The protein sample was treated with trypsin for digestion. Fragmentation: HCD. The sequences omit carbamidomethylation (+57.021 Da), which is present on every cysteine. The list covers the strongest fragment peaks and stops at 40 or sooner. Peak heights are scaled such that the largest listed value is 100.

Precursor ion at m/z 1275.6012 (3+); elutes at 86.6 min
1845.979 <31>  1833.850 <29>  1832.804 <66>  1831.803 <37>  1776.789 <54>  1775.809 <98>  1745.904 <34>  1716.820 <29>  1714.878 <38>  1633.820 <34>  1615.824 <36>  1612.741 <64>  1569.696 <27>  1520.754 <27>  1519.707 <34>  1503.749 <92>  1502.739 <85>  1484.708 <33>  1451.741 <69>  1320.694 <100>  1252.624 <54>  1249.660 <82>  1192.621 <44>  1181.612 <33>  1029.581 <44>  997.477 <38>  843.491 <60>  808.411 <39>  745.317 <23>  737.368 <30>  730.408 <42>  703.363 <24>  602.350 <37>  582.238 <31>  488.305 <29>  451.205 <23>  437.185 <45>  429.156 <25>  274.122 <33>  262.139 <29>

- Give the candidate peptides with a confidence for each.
  #1 ILEFAEVHQNACAEYGPCGNLMAGYWLQNLIDK - 99%

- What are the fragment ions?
  m/z 262.139: y2
m/z 429.156: internal PCGN
m/z 451.205: internal HQNA
m/z 488.305: y4
m/z 602.350: y5
m/z 703.363: b6
m/z 730.408: y6
m/z 843.491: y7
m/z 1029.581: y8
m/z 1181.612: b10
m/z 1192.621: y9
m/z 1249.660: y10
m/z 1252.624: b11
m/z 1320.694: y11
m/z 1451.741: y12
m/z 1612.741: b14
m/z 1775.809: b15
m/z 1832.804: b16

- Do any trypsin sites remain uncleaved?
  There are none.

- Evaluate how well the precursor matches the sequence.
  Theoretical m/z = 1275.6005, thus error = +0.5 ppm.

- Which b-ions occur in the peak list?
  b6, b10, b11, b14, b15 and b16.

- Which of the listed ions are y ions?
  y2, y4, y5, y6, y7, y8, y9, y10, y11 and y12.